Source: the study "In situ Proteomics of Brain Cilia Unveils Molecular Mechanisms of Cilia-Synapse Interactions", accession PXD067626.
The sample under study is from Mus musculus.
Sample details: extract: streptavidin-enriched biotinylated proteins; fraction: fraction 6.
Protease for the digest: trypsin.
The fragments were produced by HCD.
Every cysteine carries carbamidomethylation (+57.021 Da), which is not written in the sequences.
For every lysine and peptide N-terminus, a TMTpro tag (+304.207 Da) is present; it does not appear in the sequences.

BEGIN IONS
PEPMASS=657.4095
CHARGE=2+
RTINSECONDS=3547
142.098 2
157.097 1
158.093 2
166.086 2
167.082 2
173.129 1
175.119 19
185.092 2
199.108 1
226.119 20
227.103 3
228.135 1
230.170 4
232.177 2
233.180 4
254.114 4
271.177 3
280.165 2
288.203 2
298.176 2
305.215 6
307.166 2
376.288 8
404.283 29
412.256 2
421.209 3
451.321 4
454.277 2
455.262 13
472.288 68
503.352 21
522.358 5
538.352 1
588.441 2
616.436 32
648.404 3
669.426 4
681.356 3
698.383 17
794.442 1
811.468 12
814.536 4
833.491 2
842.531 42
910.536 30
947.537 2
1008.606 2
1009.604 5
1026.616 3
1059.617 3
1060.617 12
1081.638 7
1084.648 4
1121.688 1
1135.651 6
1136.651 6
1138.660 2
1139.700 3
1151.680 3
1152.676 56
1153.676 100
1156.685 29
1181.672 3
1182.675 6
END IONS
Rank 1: VVLPEPSIR (confidence 0.99)
Modified residues: only the fixed ones; Calculated monoisotopic mass: 1312.8039 Da; Error: +0.4 ppm; Intensity explained: 53%; Observed mass: 1312.804 Da; Residues the ladder does not order: P4-E5, P6-S7
Peak identities: 157.097 int. PS-28, 158.093 y1-17, 167.082 int. PS-18, 175.119 y1, 185.092 int. PS, 199.108 int. PE-28, 227.103 int. PE, 228.135 y4-17^2, 271.177 y2-17, 280.165 int. PSI-18, 288.203 y2, 298.176 int. PSI, 305.215 whole tag, 376.288 a1, 404.283 b1, 454.277 y4-18, 455.262 y4-17, 472.288 y4, 503.352 b2, 588.441 a3, 616.436 b3, 648.404 prec-18^2, 681.356 y6-17, 698.383 y6, 794.442 y7-17, 811.468 y7, 814.536 a5, 842.531 b5, 910.536 y8, 1008.606 b7-18, 1026.616 b7, 1121.688 b8-18, 1139.700 b8